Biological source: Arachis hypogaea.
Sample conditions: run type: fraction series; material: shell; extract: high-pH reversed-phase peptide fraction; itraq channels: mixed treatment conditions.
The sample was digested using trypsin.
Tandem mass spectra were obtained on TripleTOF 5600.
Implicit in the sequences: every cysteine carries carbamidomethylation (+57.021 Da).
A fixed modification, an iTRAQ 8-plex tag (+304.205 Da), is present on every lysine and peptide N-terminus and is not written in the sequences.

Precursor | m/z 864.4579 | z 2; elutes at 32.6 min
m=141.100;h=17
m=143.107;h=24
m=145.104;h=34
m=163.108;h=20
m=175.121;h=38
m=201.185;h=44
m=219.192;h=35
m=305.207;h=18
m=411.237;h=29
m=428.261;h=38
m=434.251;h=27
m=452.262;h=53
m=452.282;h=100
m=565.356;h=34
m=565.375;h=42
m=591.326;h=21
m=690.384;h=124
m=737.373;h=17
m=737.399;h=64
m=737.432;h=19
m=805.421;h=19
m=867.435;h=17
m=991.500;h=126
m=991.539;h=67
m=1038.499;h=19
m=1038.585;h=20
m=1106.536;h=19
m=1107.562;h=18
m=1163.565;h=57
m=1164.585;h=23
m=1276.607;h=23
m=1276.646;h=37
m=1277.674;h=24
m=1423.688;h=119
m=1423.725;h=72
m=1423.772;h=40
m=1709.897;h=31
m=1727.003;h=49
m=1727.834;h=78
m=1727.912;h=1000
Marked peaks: y_1 175.121, y_4 428.261, y_5 591.326, y_6 690.384, y_7 805.421, y_9 991.539, y_10 1106.536, y_11 1163.565, y_12 1276.646, b_1 452.282, b_2 565.356, b_4 737.399, y_4-NH3 411.237, p 1727.912
Rank 1: FLGN(deam)SVDVYPVGR
Confidence: 0.98
Mods: deamidation on N4; Chemical formula: C72[13C]7H122N19[15N]O23; Error: -10.7 ppm; Share of listed intensity explained: 62%; Bond coverage: 9 of 12; Order not fixed by the main ion series: S5-V6, P10-G12